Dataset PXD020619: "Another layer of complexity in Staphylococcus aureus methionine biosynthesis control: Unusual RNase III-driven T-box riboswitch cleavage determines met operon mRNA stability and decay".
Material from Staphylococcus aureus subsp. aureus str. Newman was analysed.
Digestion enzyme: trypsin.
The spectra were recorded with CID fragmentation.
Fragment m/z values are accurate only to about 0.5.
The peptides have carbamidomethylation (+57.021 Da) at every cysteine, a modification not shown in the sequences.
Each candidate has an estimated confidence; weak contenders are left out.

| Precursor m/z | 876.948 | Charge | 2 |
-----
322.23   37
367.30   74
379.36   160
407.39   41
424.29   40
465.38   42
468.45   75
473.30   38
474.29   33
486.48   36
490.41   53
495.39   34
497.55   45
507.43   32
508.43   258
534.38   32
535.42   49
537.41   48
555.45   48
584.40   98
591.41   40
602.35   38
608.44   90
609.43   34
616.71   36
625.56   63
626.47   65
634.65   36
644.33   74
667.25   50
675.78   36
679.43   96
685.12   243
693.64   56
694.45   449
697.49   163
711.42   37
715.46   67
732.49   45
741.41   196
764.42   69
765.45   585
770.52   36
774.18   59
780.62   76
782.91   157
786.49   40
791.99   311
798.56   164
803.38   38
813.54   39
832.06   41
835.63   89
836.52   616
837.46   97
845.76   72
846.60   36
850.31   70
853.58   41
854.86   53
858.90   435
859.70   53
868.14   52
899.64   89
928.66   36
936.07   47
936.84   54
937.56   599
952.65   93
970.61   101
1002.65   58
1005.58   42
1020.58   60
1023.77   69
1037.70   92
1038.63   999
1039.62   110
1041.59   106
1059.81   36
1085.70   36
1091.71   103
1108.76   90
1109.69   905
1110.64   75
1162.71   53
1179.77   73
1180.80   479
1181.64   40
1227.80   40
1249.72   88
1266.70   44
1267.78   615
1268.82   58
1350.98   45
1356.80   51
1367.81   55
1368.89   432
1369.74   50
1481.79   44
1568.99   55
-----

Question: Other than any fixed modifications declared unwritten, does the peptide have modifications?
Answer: Yes. Reportable: a heavy SILAC label on R17.

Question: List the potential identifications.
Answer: GITITSAATTAAWEGHR(+10.01)
How sure: high, 99%

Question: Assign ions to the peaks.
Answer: 322.23: y2 | 367.30: b4-18 | 379.36: y3 | 468.45: b5-18 | 486.48: b5 | 490.41: y4-18 | 508.43: y4 | 626.47: b7-18 | 685.12: y13^2 | 694.45: y5 | 697.49: b8-18 | 715.46: b8 | 741.41: y14^2 | 765.45: y6 | 791.99: y15^2 | 798.56: b9-18 | 836.52: y7 | 837.46: y7 13C | 899.64: b10-18 | 937.56: y8 | 970.61: b11-18 | 1020.58: y9-18 | 1038.63: y9 | 1039.62: y9 13C | 1041.59: b12-18 | 1059.81: b12 | 1091.71: y10-18 | 1109.69: y10 | 1110.64: y10 13C | 1162.71: y11-18 | 1180.80: y11 | 1181.64: y11 13C | 1227.80: b13-18 | 1249.72: y12-18 | 1267.78: y12 | 1268.82: y12 13C | 1356.80: b14-18 | 1368.89: y13 | 1369.74: y13 13C | 1481.79: y14 | 1568.99: b16

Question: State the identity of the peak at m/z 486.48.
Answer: Assignment for m/z 486.48: b5, i.e. the first 5 residues (GITIT), charge 1+.

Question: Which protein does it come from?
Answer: Elongation factor G (fusA, A6QEJ9), residues 60 to 76.

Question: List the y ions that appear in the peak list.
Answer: y2, y3, y4, y5, y6, y7, y8, y9, y10, y11, y12, y13, y14 and y15.